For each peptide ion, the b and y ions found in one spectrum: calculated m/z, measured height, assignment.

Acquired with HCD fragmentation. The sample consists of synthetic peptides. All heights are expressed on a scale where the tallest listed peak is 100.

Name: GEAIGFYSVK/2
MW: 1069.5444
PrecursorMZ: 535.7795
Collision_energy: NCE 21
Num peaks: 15
147.113 3 y1
187.071 34 b2
246.181 1 y2
258.108 50 b3
333.213 3 y3
371.193 20 b4
407.229 4 y7^2+
428.214 3 b5
442.747 12 y8^2+
496.277 6 y4
575.282 2 b6
643.345 9 y5
700.366 100 y6
813.451 30 y7
884.488 40 y8

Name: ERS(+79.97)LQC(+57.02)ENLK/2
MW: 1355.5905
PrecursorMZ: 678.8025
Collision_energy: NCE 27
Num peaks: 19
147.113 100 y1
260.197 63 y2
286.151 29 b2
374.240 65 y3
453.149 19 b3
492.186 8 b7^2+
503.282 29 y4
549.208 22 b8^2+
605.750 16 b9^2+
614.281 58 y9^2+
663.313 76 y5
694.292 36 b5
791.372 36 y6
854.323 11 b6
904.456 43 y7
983.365 26 b7
1071.454 23 y8
1097.408 38 b8
1210.492 42 b9

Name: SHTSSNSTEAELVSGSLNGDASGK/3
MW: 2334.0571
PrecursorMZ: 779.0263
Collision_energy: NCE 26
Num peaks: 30
147.113 2 y1
204.134 4 y2
225.098 6 b2
291.166 7 y3
362.203 7 y4
466.191 2 b9^2+
477.230 5 y5
496.736 6 y11^2+
501.710 10 b10^2+
534.252 13 y6
546.270 5 y12^2+
566.231 30 b11^2+
614.253 18 b6
622.773 32 b12^2+
648.295 32 y7
672.307 13 b13^2+
701.285 2 b7
715.823 9 b14^2+
744.334 3 b15^2+
761.379 18 y8
848.411 16 y9
905.432 69 y10
931.375 10 b9
992.464 100 y11
1002.412 10 b10
1091.533 33 y12
1131.455 45 b11
1204.617 7 y13
1244.539 32 b12
1343.607 9 b13

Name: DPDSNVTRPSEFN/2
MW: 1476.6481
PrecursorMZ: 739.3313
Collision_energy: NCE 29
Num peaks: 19
133.061 15 y1
213.087 33 b2
280.129 15 y2
328.114 52 b3
415.146 25 b4
529.189 23 b5
593.257 45 y5
599.770 9 b11^2+
628.257 26 b6
673.305 17 b12^2+
681.818 9 y12^2+
749.358 22 y6
850.405 100 y7
885.406 46 b8
949.474 46 y8
1063.517 44 y9
1150.549 40 y10
1198.533 27 b11
1265.576 22 y11

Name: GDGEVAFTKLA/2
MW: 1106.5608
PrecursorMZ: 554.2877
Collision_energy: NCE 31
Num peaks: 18
173.056 26 b2
203.139 31 y2
230.077 44 b3
331.234 50 y3
359.120 53 b4
375.231 4 y7^2+
432.282 32 y4
458.188 18 b5
509.764 4 b10^2+
529.225 14 b6
579.350 52 y5
650.387 100 y6
676.294 9 b7
749.456 51 y7
777.341 9 b8
905.436 12 b9
935.520 11 y9
1018.520 7 b10